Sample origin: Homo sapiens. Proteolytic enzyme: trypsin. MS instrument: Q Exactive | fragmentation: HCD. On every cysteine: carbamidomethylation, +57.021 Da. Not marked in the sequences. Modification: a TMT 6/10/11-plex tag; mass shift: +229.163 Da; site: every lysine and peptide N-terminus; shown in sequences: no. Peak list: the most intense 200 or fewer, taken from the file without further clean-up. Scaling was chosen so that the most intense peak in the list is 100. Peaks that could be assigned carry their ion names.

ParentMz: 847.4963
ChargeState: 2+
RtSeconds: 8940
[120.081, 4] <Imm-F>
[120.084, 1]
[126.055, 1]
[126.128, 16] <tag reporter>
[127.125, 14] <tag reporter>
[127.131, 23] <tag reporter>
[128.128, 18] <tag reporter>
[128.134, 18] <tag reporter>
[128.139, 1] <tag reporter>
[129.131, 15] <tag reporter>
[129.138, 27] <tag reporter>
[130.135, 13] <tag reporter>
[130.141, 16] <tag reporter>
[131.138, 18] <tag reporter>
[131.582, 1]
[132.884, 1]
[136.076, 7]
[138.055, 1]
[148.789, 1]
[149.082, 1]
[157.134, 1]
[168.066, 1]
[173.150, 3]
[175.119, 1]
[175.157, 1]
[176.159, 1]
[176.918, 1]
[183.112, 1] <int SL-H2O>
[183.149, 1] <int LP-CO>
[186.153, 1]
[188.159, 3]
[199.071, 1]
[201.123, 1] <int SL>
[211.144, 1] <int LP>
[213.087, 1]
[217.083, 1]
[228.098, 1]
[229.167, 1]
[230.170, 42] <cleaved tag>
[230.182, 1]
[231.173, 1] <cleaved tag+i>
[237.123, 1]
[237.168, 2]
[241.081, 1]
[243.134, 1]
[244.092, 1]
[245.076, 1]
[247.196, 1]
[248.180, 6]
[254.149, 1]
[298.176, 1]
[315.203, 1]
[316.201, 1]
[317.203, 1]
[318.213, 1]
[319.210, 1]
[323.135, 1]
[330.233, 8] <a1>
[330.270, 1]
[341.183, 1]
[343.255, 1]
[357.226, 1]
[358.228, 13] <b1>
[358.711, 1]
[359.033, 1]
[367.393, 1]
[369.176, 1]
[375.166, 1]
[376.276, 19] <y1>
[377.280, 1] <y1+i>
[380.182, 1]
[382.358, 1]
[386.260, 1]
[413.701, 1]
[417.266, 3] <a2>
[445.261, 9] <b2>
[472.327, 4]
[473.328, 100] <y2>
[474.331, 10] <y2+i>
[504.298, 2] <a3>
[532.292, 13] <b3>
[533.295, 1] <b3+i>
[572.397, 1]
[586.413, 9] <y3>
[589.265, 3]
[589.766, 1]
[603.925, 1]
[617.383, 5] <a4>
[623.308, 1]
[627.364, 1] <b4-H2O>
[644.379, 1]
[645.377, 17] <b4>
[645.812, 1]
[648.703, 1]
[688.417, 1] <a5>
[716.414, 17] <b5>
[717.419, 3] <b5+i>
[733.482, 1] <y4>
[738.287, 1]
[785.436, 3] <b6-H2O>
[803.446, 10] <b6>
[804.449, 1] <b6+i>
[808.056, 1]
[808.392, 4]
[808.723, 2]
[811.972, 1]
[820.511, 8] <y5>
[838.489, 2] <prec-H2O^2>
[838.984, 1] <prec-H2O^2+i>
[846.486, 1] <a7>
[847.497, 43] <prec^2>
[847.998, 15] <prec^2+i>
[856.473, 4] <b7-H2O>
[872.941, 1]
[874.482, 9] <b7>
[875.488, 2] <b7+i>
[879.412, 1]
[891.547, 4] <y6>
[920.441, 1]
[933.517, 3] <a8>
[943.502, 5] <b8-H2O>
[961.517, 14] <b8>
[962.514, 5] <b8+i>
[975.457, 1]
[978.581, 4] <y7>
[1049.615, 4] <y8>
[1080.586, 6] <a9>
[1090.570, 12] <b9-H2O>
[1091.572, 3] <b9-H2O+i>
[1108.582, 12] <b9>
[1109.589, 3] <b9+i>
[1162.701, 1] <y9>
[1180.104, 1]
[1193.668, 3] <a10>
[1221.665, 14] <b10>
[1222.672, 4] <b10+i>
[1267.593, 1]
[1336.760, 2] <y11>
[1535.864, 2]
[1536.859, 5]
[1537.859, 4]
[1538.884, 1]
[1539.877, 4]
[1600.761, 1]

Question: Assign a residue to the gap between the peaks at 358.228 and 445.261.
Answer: Measured gap 87.033 versus residue mass 87.032: a match to serine (S).

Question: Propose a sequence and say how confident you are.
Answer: QSSLASASFLPK 99%